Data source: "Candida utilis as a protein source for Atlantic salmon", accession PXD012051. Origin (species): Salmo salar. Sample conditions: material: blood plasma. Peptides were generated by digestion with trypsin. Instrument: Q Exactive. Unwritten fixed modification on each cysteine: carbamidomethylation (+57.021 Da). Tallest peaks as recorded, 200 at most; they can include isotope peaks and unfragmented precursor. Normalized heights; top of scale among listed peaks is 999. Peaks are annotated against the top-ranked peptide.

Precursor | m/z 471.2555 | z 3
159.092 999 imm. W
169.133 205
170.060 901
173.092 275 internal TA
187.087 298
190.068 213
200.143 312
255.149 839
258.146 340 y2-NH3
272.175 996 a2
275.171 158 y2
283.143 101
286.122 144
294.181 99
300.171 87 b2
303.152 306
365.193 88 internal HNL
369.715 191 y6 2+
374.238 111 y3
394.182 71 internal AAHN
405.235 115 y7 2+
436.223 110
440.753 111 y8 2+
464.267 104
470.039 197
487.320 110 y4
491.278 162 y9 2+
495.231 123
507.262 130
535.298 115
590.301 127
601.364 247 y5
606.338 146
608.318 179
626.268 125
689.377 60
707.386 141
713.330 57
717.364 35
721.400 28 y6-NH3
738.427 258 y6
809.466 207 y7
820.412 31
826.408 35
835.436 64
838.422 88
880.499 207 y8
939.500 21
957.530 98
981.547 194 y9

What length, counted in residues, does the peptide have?
It contains 12 residues.

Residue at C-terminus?
That is lysine (K).

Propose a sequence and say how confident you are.
WIMTAAHNLVQK
Conf.: almost certain
Other candidates: -

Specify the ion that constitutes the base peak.
mz=159.092; ion=imm. W; description=the immonium ion of tryptophan